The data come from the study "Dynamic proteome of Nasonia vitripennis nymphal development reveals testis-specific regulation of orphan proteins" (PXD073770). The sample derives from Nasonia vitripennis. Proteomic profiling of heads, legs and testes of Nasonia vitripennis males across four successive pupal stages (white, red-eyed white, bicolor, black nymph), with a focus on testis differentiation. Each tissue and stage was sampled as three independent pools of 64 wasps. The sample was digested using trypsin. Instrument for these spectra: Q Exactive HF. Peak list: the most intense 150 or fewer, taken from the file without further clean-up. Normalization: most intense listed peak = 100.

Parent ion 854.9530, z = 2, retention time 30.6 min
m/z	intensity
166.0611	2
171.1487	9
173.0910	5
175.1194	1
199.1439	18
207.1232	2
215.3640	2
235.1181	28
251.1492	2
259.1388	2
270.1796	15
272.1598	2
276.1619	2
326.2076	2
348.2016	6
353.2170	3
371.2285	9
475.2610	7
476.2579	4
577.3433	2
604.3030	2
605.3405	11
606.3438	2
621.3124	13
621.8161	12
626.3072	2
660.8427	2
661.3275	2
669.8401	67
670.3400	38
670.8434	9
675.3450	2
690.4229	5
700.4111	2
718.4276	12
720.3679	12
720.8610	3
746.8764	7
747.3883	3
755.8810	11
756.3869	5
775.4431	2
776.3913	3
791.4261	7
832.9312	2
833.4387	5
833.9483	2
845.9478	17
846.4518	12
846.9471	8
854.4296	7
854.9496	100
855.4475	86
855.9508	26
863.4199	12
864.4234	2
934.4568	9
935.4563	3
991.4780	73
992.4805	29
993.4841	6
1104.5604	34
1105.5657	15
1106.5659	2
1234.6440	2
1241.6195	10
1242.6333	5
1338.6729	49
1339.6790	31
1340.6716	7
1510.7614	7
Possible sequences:
#1 VVATPHLGASTAEAQTR [confident, 99%]
Molecular formula: C72H121N23O25; Theoretical neutral mass: 1707.8904 Da; Error: +0.6 ppm; Matched intensity: 95%; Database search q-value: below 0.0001; Protein match: D-3-phosphoglycerate dehydrogenase (100116297, A0A7M7G255); Organism: Nasonia vitripennis; Measured neutral mass: 1707.891 Da
Assignments:
mz,ion
854.95,parent++
855.45,parent++ M+1
991.48,y(10)
669.84,y(13)++
1338.67,y(13)
670.34,y(13)++ M+1
1104.56,y(11)
1339.68,y(13) M+1
992.48,y(10) M+1
235.12,int. PH
855.95,parent++ M+2
199.14,b(2)
845.95,parent-H2O++
270.18,b(3)
1105.57,y(11) M+1
621.31,y(12)++
863.42,y(8)
846.45,parent-H2O++ M+1
718.43,b(7)
621.82,y(12)++ M+1
720.37,y(14)++
755.88,y(15)++
605.34,b(6)
1241.62,y(12)
371.23,b(4)
670.84,y(13)++ M+2
934.46,y(9)
171.15,a(2)
846.95,parent-H2O++ M+2
475.26,y(4)
746.88,y(15)-H2O++
1340.67,y(13) M+2
1510.76,y(15)
348.20,int. PHL
993.48,y(10) M+2
756.39,y(15)++ M+1
1242.63,y(12) M+1
173.09,int. AT
476.26,int. PHLGA
776.39,y(7)
353.22,b(4)-H2O
935.46,y(9) M+1
577.34,a(6)
675.35,y(6)
775.44,b(8)
864.42,y(8) M+1
660.84,y(13)-H2O++
1234.64,b(13)
207.12,int. PH-CO
251.15,int. HL
1106.57,y(11) M+2
604.30,y(5)
259.14,y(2)-NH3
661.33,y(13)-NH3++
606.34,b(6) M+1
276.16,y(2)
700.41,b(7)-H2O
272.16,int. VAT
175.12,y(1)